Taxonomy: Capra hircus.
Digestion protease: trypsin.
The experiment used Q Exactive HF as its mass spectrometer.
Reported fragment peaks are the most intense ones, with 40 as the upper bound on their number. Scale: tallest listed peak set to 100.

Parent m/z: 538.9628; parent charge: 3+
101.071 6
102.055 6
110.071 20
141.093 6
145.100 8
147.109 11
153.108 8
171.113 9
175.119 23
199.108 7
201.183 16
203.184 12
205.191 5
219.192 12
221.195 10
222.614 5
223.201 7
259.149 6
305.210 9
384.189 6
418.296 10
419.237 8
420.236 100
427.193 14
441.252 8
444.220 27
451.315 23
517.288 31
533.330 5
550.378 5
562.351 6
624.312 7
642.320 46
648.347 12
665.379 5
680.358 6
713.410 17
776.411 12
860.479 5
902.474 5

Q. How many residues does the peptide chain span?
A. 12 residues in total.

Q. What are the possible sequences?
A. (+304.21)-DPPVFIPTPGDR
Confidence: high, 99%
Lower-ranked matches: none

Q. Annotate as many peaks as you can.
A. 171.113 int. PT-CO | 175.119 y1+ | 199.108 int. PT | 222.614 y4++ | 305.210 intact tag | 420.236 b1+ | 427.193 y4-NH3+ | 441.252 int. PPVF | 444.220 y4+ | 517.288 b2+ | 624.312 y6-H2O+ | 642.320 y6+ | 713.410 b4+ | 860.479 b5+ | 902.474 y8+

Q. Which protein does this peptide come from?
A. Nucleoporin 205 (NUP205, A0A452DRT4), residues 1595 to 1606 (not unique: other genes encoding it, 1).

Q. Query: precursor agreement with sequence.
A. Compared with the calculated m/z (538.9646), the error amounts to -3.4 ppm.

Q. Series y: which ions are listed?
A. y1, y4, y6 and y8.

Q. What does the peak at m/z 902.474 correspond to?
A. m/z 902.474 is due to y8+, that is, the last 8 residues (FIPTPGDR), charge 1+.